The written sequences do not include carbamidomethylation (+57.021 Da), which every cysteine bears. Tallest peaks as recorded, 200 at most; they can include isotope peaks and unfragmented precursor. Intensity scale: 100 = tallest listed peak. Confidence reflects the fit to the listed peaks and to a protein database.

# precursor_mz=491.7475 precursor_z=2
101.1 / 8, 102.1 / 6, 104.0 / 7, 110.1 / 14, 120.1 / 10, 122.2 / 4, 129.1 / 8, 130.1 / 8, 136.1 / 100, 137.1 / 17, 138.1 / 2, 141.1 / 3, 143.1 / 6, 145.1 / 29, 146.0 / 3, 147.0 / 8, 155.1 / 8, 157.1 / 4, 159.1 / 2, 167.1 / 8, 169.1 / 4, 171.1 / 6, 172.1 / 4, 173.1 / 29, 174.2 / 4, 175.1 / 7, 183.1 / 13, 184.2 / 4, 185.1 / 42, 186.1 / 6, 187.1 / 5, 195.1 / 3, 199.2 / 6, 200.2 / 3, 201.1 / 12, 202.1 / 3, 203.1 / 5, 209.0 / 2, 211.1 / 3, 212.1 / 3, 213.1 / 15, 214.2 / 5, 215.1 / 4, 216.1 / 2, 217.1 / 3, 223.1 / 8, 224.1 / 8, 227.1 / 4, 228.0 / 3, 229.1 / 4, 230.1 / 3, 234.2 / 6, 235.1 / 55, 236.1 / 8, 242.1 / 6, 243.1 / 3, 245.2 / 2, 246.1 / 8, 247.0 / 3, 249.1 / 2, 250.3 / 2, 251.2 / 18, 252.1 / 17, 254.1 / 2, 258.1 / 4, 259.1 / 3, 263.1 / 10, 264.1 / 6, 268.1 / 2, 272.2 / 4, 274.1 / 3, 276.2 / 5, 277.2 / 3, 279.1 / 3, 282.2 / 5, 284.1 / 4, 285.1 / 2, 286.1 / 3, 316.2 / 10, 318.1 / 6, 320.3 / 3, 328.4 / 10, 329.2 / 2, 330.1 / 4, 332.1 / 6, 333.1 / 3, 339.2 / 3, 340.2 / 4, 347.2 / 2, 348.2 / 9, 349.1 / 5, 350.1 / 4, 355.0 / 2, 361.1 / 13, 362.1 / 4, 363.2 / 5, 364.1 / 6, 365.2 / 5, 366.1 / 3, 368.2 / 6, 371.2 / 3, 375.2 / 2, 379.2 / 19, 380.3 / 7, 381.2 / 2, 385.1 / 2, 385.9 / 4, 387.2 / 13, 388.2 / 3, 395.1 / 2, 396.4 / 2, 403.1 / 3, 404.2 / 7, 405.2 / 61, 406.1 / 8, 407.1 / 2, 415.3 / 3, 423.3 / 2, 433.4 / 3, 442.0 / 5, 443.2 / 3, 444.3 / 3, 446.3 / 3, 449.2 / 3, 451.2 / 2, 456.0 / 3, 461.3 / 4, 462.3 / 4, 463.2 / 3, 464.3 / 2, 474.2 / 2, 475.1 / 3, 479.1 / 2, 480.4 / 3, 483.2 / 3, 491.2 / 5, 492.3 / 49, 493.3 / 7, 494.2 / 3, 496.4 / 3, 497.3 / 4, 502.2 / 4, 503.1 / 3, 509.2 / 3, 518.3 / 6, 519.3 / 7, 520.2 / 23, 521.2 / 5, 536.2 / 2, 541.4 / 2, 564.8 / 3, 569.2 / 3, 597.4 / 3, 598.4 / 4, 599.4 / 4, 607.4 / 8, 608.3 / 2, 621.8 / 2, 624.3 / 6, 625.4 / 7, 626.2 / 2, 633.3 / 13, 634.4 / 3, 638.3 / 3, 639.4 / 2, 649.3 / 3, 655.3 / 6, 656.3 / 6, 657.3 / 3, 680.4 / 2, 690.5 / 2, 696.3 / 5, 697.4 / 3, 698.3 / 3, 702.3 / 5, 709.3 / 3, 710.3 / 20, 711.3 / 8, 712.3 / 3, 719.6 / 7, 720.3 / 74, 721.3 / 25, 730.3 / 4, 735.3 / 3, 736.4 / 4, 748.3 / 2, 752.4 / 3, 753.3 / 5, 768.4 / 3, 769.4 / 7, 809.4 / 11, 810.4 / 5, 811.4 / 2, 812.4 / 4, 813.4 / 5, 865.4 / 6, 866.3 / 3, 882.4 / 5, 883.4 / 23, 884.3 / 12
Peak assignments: 185.1 is y_1 +R[+10.0083]; 242.1 is y_2 +G; 405.2 is y_3 +Y; 520.2 is y_4 +D; 633.3 is y_5 +I; 720.3 is y_6 +S; 883.4 is y_7 +Y; 263.1 is b_2 +VY; 387.2 is y_3-H2O; 332.1 is b_3-H2O; 235.1 is a_2; 136.1 is imm. Y; 406.1 is y_3 M+1; 521.2 is y_4 M+1; 634.4 is y_5 M+1; 721.3 is y_6 M+1; 884.3 is y_7 M+1
Rank 1: VYSIDYGR[+10.0083]
How sure: 99%
Runners-up: none in contention
Protein: Nuclear valosin-containing protein-like (NVL, O15381)
Protein positions: 42-49
Protein's organism: Homo sapiens
Precursor neutral mass: 981.480 Da
Stretches of unproven order: none

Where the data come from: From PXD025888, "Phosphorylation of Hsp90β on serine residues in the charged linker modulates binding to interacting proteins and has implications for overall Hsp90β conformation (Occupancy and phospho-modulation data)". The sample comes from Homo sapiens. The mass spectrometer was Orbitrap Fusion. Low-resolution MS/MS; allow 0.5 m/z on fragment masses.